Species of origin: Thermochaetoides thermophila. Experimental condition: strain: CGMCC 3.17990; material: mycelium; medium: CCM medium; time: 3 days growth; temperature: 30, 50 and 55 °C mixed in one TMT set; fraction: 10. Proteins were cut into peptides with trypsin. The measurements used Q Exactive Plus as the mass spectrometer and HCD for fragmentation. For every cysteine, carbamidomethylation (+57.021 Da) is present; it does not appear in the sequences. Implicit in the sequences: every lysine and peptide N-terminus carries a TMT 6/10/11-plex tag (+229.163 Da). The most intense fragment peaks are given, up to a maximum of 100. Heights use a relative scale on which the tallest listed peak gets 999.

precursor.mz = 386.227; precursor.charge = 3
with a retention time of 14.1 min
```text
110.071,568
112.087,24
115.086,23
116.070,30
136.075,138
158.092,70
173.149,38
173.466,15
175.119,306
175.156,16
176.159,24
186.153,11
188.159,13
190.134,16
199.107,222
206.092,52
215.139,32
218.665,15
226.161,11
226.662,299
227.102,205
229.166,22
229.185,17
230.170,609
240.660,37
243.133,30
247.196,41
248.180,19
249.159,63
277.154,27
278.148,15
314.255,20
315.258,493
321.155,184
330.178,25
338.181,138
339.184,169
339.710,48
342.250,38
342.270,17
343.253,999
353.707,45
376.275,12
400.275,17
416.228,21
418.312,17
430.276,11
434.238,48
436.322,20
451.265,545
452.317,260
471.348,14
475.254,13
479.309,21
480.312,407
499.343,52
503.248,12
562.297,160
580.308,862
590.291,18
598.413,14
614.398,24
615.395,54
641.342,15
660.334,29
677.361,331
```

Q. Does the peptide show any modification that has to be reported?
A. None to report.

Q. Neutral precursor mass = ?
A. 1155.659 Da, i.e. (m/z − 1.00728) × 3.

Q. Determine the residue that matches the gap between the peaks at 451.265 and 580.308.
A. Delta = 129.043; match: glutamate (E) (residue mass 129.043).

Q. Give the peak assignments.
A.
343.253  b1+
580.308  y4+
230.170  cleaved tag
110.071  imm H
451.265  y3+
315.258  a1+
480.312  b2+
677.361  y5+
175.119  y1+
452.317  a2+
199.107  int(PE-CO)
227.102  int(PE)
321.155  y2-NH3+
339.184  y5++
562.297  y4-H2O+
136.075  imm Y
338.181  y2+
158.092  y1-NH3+
249.159  int(LY-CO)
434.238  y3-NH3+
353.707  b4++
240.660  b2++
215.139  int(EL-CO)
243.133  int(EL)
660.334  y5-NH3+
277.154  int(LY)
330.178  y5-H2O++
112.087  imm R-NH3
503.248  int(PELY)

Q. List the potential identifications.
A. LHPELYR - very high

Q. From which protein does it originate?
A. Fimbrin (CTHT_0045270, G0S9B9, Chaetomium thermophilum), residues 268 to 274.

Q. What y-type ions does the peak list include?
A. y1, y2, y3, y4 and y5.

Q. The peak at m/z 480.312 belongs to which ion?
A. m/z 480.312 is assigned as b2+, that is, the first 2 residues (LH), charge 1+.

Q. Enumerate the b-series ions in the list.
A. b1, b2 and b4.